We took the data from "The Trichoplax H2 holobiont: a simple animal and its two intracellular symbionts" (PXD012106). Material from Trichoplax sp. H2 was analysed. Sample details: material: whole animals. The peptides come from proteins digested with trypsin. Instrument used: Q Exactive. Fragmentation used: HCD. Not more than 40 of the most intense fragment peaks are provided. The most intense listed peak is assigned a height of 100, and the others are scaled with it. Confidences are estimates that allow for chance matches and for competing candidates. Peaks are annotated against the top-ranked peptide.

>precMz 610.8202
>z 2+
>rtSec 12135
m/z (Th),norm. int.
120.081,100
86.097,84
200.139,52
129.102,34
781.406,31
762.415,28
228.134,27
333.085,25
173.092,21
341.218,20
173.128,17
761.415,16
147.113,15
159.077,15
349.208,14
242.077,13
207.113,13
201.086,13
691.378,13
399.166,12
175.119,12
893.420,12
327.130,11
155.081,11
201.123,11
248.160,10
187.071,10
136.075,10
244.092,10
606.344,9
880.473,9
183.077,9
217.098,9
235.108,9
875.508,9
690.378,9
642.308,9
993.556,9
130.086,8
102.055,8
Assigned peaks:
ion	m/z
y1 +K	147.113
y2 +T	248.160
y7	893.420
b2 +KA	200.139
y1-H2O	129.102
y1-NH3	130.086
imm. F	120.081
imm. Y	136.075
Ranking:
  KAKDGYYFTK	90%
Mods: none | Explained intensity: 32% | Cleavages seen: 4 of 9 | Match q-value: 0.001 | From protein: glutamyl aminopeptidase (TRIADDRAFT_63839, B3RUZ0) | Position in protein: 12-21
Likely also present: NILVPTFTTSK, 2+, precursor 610.85. Ions: b2 228.134, b3 341.218, y7 781.406, y8 880.473, y9 993.556